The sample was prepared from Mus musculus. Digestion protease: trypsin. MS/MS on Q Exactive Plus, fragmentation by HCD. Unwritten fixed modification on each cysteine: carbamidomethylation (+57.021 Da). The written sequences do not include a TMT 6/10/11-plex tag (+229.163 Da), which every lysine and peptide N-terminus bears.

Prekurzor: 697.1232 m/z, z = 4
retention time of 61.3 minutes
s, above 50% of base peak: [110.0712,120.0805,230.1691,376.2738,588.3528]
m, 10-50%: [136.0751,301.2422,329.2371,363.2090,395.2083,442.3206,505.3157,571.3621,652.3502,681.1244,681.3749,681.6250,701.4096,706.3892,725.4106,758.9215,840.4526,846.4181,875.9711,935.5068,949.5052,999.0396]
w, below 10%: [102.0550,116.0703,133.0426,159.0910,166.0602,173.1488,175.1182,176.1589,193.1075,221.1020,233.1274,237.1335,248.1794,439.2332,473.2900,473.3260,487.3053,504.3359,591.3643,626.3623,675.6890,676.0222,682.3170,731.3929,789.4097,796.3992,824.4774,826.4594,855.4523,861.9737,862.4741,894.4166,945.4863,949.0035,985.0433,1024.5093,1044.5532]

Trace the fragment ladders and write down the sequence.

At charge 4+, a precursor m/z of 697.1232 gives a neutral mass of 2784.464 Da.

The y-ion series, read from the C-terminus, with a start of 19.018 (water plus a proton):
y1 376.2738: +357.2560 = K(+229.16)
y2 505.3157: +129.0419 = E
y3 652.3502: +147.0345 = M(+15.99)
y4 789.4097: +137.0595 = H
Beyond the last y ion, up to the whole peptide (MH+): 1996.06 = an unassigned stretch

Series: b; read from: N-terminus; start: a proton (1.007):
b1 329.2371: +328.2298 = V with the terminal +229.16
b2 442.3206: +113.0835 = L/I
b3 571.3621: +129.0415 = E
b4 731.3929: +160.0308 = C(+57.02)
b5 846.4181: +115.0252 = D
b6 945.4863: +99.0682 = V
b7 1044.5532: +99.0669 = V

The complement of y 789.4097 lies 952.52 from b 1044.5532: an unassigned stretch

Result: VLECDVV(952.52 Da)HM(ox)EK, incomplete where a mass is shown. Leu and Ile weigh the same, so both are written L.

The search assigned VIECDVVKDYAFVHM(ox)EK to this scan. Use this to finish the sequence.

952.52 = K(tmt)DYAFV (calculated 952.522)
Calculated mass 2784.480 Da; observed 2784.464 Da.

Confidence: 0.99
Peaks accounted for: 376.2738 = y1; 505.3157 = y2; 652.3502 = y3; 789.4097 = y4; 395.2083 = y4(2+); 329.2371 = b1; 442.3206 = b2; 571.3621 = b3; 731.3929 = b4; 846.4181 = b5; 945.4863 = b6; 1044.5532 = b7; 701.4096 = b8(2+); 758.9215 = b9(2+); 840.4526 = b10(2+); 875.9711 = b11(2+); 949.5052 = b12(2+); 999.0396 = b13(2+); 487.3053 = y2-H2O; 588.3528 = y3-CH4SO; 725.4106 = y4-CH4SO; 363.2090 = y4-CH4SO(2+); 824.4774 = y5-CH4SO; 301.2422 = a1; 681.1244 = precursor-CH4SO(4+); 237.1335 = internal VH; 473.2900 = internal KD; 102.0550 = imm(E); 110.0712 = imm(H); 120.0805 = imm(F); 133.0426 = imm(C(cam)); 136.0751 = imm(Y); 230.1691 = cleaved tag; 681.3749 = precursor-CH4SO(4+)+i; 681.6250 = precursor-CH4SO(4+)+2i